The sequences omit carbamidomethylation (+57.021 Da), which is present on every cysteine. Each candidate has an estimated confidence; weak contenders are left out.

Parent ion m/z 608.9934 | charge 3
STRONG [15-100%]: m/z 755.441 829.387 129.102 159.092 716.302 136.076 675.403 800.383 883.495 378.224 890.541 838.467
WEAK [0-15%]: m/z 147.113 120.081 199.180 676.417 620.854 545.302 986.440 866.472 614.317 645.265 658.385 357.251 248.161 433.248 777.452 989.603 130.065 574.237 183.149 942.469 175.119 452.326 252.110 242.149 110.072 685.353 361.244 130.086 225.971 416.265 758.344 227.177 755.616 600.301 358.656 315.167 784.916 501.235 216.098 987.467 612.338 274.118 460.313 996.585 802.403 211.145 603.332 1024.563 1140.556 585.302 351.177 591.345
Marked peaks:
175.119	y1
378.224	y6(2+)
416.265	y3
433.248	y7-H2O(2+)
545.302	y4
574.237	b6
645.265	b7
658.385	y5
716.302	b8
755.441	y6
784.916	y14-NH3(2+)
829.387	b9
866.472	y7-NH3
883.495	y7
942.469	b10
996.585	y8
Assignment: APASSCAALIQPLEIQR (confidence 99%)
PTMs: only the fixed ones
Mass error: +1.1 ppm
Intensity explained: 39%
Backbone bonds with an ion: 10 of 16
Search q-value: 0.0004
From protein: Uncharacterized protein (SMAX5B_007411, A0A2U9BNL9)
Position in protein: 46-62
Taxon: Scophthalmus maximus
Neutral mass: 1823.958 Da
Peptide ends: one end was not made by the enzyme
Order taken from the database: A1-C6, I15-Q16

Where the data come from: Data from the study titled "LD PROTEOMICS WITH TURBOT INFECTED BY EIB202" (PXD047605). Sample species: Scophthalmus maximus. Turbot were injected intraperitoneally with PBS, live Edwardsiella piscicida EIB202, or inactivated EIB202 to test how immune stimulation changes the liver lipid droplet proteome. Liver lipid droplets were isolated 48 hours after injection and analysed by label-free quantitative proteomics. Recorded for this sample: material: liver lipid droplets; time: 48 hours post-injection; treatment: PBS injection (control). The peptides result from digestion with trypsin. Mass spectrometer: Q Exactive HF. Fragmentation method: HCD.